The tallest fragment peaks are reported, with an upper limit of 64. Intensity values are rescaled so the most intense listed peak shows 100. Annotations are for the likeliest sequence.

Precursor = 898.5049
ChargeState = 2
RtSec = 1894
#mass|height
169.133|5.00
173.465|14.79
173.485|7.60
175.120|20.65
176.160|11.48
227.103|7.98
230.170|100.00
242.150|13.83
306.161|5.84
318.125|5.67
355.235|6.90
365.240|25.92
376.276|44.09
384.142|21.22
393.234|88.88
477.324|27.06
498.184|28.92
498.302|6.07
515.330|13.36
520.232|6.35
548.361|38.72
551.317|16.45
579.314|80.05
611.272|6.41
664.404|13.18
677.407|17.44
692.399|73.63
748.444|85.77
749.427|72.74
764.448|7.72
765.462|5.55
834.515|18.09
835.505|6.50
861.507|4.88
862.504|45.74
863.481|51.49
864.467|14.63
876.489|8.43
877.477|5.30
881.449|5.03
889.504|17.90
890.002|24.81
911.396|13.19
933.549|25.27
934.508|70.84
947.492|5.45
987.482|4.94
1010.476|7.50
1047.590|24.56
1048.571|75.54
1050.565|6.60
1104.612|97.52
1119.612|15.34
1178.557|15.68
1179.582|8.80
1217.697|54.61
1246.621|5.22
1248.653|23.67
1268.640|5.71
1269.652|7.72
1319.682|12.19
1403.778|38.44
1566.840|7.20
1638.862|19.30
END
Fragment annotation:
376.276 y(1) +K[+229.1629]
477.324 y(2) +T
548.361 y(3) +A
677.407 y(4) +E
748.444 y(5) +A
934.508 y(7) +AD
1047.590 y(8) +I
1104.612 y(9) +G
1217.697 y(10) +L
1403.778 y(11) +W
393.234 b(1) +[+229.1629]-Y
579.314 b(2) +W
692.399 b(3) +L
749.427 b(4) +G
862.504 b(5) +I
933.549 b(6) +A
1048.571 b(7) +D
1119.612 b(8) +A
1248.653 b(9) +E
1319.682 b(10) +A
365.240 a(1)
551.317 a(2)
664.404 a(3)
834.515 a(5)
889.504 precursor-18^2+
242.150 internal GIA
355.235 internal LGIA
230.170 cleaved tag
890.002 precursor-18^2+ M+1
Top hit: [+229.1629]-YWLGIADAEATK[+229.1629], probability 99%
Mods: a TMT 6/10/11-plex tag on the N-terminus and a TMT 6/10/11-plex tag on K12 | Monoisotopic mass: 1794.9922 Da | Mass error: +1.7 ppm | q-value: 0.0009 | Protein match: C-type lectin domain-containing protein (CHLRE_12g552300v5, A0A2K3D619) | Position in protein: 621-632 | Protein's organism: Chlamydomonas reinhardtii

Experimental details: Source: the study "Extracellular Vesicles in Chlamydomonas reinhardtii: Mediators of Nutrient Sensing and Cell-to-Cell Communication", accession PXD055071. In terms of species, the sample is from Chlamydomonas reinhardtii. Sample conditions: material: extracellular vesicles from culture medium. Peptides were produced with trypsin as the protease. Spectra were acquired by HCD fragmentation; the instrument was Orbitrap Fusion.